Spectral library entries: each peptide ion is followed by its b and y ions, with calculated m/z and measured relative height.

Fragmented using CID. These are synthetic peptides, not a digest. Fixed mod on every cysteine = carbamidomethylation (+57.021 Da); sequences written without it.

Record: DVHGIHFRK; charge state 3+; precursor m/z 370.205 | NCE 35
147.113 / 49 y1; 152.111 / 4 y2++;
205.095 / 7 b4++; 215.103 / 48 b2;
225.645 / 12 y3++; 294.174 / 66 y4++;
303.214 / 30 y2; 350.716 / 124 y5++;
352.162 / 275 b3; 379.227 / 192 y6++;
403.701 / 18 b7++; 409.183 / 24 b4;
447.756 / 1000 y7++; 450.282 / 330 y3;
481.751 / 101 b8++; 497.291 / 35 y8++;
522.267 / 16 b5; 587.341 / 19 y4;
659.326 / 4 b6; 700.425 / 7 y5;
757.447 / 11 y6; 806.394 / 1 b7

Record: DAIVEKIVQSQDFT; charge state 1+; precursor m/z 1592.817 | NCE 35
510.219 / 55 y4; 528.266 / 176 b5;
597.251 / 33 y5; 656.361 / 214 b6;
725.310 / 72 y6; 769.445 / 1000 b7;
824.378 / 91 y7; 868.514 / 790 b8;
937.463 / 45 y8; 996.572 / 432 b9;
1065.557 / 311 y9; 1083.604 / 185 b10;
1194.600 / 385 y10; 1211.663 / 253 b11;
1293.668 / 135 y11; 1326.690 / 579 b12;
1406.753 / 27 y12; 1473.758 / 174 b13;
1477.790 / 130 y13

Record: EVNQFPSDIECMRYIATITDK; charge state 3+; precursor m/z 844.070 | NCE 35
262.140 / 3 y2; 289.163 / 1 y5++;
343.161 / 2 b3; 363.187 / 2 y3;
381.224 / 1 y7++; 462.755 / 2 y8++;
471.220 / 16 b4; 476.271 / 3 y4;
540.806 / 14 y9++; 577.319 / 7 y5;
606.326 / 12 y10++; 618.288 / 57 b5;
648.356 / 11 y6; 686.342 / 18 y11++;
715.341 / 11 b6; 750.863 / 39 y12++;
761.440 / 5 y7; 802.373 / 9 b7;
807.405 / 29 y13++; 864.918 / 8 y14++;
885.385 / 5 b14++; 908.434 / 25 y15++;
917.400 / 8 b8; 924.504 / 9 y8;
941.927 / 4 b15++; 956.961 / 1000 y16++;
977.445 / 10 b16++; 1030.484 / 371 b9;
1030.495 / 371 y17++; 1080.605 / 5 y9;
1084.511 / 3 b18++; 1094.524 / 55 y18++;
1151.546 / 94 y19++; 1159.527 / 13 b10;
1192.548 / 14 b20++; 1211.645 / 2 y10;
1319.557 / 1 b11; 1371.676 / 2 y11;
1450.598 / 1 b12

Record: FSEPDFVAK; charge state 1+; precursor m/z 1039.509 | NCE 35
317.218 / 38 y3; 364.150 / 22 b3;
461.203 / 23 b4; 464.287 / 340 y4;
576.230 / 45 b5; 579.314 / 27 y5;
676.366 / 1000 y6; 723.298 / 92 b6;
805.409 / 107 y7; 822.367 / 230 b7;
892.441 / 44 y8; 893.404 / 142 b8

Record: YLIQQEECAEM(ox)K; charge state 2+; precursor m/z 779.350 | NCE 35
277.155 / 417 b2; 294.148 / 251 y2;
390.239 / 188 b3; 392.154 / 12 y6++;
423.191 / 232 y3; 494.228 / 363 y4;
518.297 / 216 b4; 584.734 / 280 y9++;
641.276 / 1000 y10++; 646.356 / 294 b5;
654.259 / 525 y5; 697.818 / 111 y11++;
783.301 / 29 y6; 904.441 / 236 b7;
912.344 / 607 y7; 1040.402 / 712 y8;
1064.472 / 165 b8; 1135.509 / 288 b9;
1168.461 / 682 y9; 1264.551 / 262 b10;
1281.545 / 302 y10; 1394.629 / 21 y11;
1411.587 / 182 b11

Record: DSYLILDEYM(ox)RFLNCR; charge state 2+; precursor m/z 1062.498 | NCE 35
335.150 / 206 y2; 366.130 / 264 b3;
449.193 / 461 y3; 479.214 / 554 b4;
562.277 / 395 y4; 592.298 / 636 b5;
705.382 / 379 b6; 708.329 / 145 b11++;
709.345 / 1000 y5; 710.311 / 948 y10++;
781.863 / 78 b12++; 820.409 / 411 b7;
838.405 / 58 b13++; 865.446 / 172 y6;
895.427 / 100 b14++; 949.451 / 375 b8;
961.469 / 415 y14++; 975.442 / 583 b15++;
1012.482 / 428 y7; 1112.515 / 444 b9;
1175.545 / 137 y8; 1259.550 / 122 b10;
1304.587 / 251 y9; 1415.651 / 210 b11;
1419.614 / 87 y10; 1532.698 / 61 y11;
1562.720 / 96 b12; 1675.804 / 306 b13;
1789.847 / 42 b14; 1949.877 / 31 b15

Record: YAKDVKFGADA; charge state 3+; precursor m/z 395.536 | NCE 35
182.105 / 1 b3++; 205.082 / 35 y2;
235.108 / 13 b2; 239.618 / 3 b4++;
276.119 / 4 y3; 289.153 / 4 b5++;
304.656 / 1 y6++; 333.140 / 4 y4;
353.200 / 62 b6++; 354.190 / 18 y7++;
363.203 / 6 b3; 411.703 / 1 y8++;
426.734 / 9 b7++; 455.245 / 12 b8++;
475.751 / 9 y9++; 478.230 / 15 b4;
480.209 / 26 y5; 490.764 / 111 b9++;
511.269 / 14 y10++; 548.277 / 1000 b10++;
577.298 / 25 b5; 608.304 / 6 y6;
705.393 / 2 b6; 707.372 / 1 y7;
852.461 / 1 b7; 950.494 / 1 y9

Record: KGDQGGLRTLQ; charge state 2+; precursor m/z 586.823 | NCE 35
186.124 / 28 b2; 260.160 / 26 y2;
272.130 / 2 b6++; 301.151 / 568 b3;
344.211 / 8 y6++; 361.208 / 8 y3;
406.722 / 23 b8++; 429.209 / 39 b4;
436.751 / 15 y8++; 457.246 / 61 b9++;
486.231 / 55 b5; 494.265 / 14 y9++;
513.788 / 404 b10++; 517.309 / 97 y4;
522.775 / 133 y10++; 543.252 / 35 b6;
630.393 / 43 y5; 656.336 / 49 b7;
687.415 / 81 y6; 744.436 / 321 y7;
812.437 / 45 b8; 872.495 / 1000 y8;
913.485 / 26 b9; 987.522 / 187 y9;
1026.569 / 113 b10; 1044.543 / 406 y10